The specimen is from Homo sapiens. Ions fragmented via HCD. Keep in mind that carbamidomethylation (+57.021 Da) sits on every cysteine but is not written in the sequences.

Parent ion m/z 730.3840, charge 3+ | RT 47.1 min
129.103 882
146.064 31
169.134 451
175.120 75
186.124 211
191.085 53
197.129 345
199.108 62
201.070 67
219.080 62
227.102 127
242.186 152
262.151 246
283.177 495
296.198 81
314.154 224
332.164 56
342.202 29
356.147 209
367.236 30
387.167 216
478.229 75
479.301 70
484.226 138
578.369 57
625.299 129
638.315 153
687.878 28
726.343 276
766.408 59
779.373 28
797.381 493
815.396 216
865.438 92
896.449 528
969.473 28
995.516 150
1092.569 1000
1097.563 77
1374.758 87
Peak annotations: {"175.120": "y1 +R", "262.151": "y2 +S", "478.229": "y4 +SE", "625.299": "y5 +F", "726.343": "y6 +T", "797.381": "y7 +A", "896.449": "y8 +V", "995.516": "y9 +V", "1092.569": "y10 +P", "687.878": "y13++ +PGK", "865.438": "y16++ +PEE", "219.080": "b2 +MS", "332.164": "b3 +L", "815.396": "b7", "969.473": "b9 +PG", "1097.563": "b10 +K", "779.373": "y7-H2O", "201.070": "b2-H2O", "314.154": "b3-H2O", "191.085": "a2", "169.134": "PV-CO internal", "186.124": "GK internal", "197.129": "PV internal", "199.108": "PE-CO internal", "227.102": "PE internal", "242.186": "LK internal", "283.177": "PGK internal", "296.198": "PVV internal", "356.147": "PEE internal", "367.236": "PVVA internal", "479.301": "PGKPV internal", "578.369": "PGKPVV internal", "638.315": "PEEPGK internal"}
Putative IDs: {"MSLKPEEPGKPVVATFSESR": "99%"}
Chemical formula: C96H157N25O31S
Monoisotopic mass: 2188.1198 Da
Precursor error: +4.7 ppm
Cleavages seen: 14 of 19
Precursor neutral mass: 2188.130 Da